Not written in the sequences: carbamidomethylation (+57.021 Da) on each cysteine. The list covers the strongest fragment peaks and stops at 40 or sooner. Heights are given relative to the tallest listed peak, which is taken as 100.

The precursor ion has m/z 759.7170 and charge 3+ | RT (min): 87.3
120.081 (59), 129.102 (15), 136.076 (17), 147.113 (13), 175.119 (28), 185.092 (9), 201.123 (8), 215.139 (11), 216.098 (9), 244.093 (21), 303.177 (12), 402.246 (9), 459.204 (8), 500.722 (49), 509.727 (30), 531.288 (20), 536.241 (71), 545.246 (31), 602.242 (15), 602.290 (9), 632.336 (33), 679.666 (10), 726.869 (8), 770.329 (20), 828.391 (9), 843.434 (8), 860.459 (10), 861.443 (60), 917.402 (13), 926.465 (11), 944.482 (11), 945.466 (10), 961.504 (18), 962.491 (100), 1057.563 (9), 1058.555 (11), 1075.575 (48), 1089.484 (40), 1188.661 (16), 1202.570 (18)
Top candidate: NEDKDPAFTALLTTQTQ[Deamidated]VQR (98%)
Modifications: deamidation on Q17
Calculated mass: 2276.1285 Da
Intensity explained: 85%
Backbone bonds with an ion: 14 of 19
Source protein: Cysteine-rich secretory protein 3 (CRISP3, P54108)
Neutral mass: 2276.129 Da
Residues the ladder does not order: N1-E2, D3-D5, P6-A7, T14-Q15
Peak identities: 962.491 -> y8; 536.241 -> b10-18^2; 861.443 -> y7; 120.081 -> Imm-F; 500.722 -> b9-18^2; 1075.575 -> y9; 1089.484 -> b10; 632.336 -> y5; 545.246 -> b10^2; 509.727 -> b9^2; 175.119 -> y1; 244.093 -> b2; 531.288 -> y4; 770.329 -> b7; 1202.570 -> b11; 1188.661 -> y10; 602.242 -> b5; 917.402 -> b8; 303.177 -> y2; 944.482 -> y8-18; 1058.555 -> y9-17; 215.139 -> internal LT; 945.466 -> y8-17; 1057.563 -> y9-18; 402.246 -> y3; 216.098 -> a2; 843.434 -> y7-18; 459.204 -> b8^2

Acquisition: The analysed material came from Homo sapiens. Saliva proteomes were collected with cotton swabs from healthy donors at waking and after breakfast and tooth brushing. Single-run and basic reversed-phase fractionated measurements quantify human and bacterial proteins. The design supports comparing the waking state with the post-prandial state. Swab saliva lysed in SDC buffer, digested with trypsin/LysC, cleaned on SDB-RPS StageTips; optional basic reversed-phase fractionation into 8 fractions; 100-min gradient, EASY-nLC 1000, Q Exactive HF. Recorded for this sample: material: saliva; clinical group: healthy; fraction: 8. Fragmentation was done with HCD.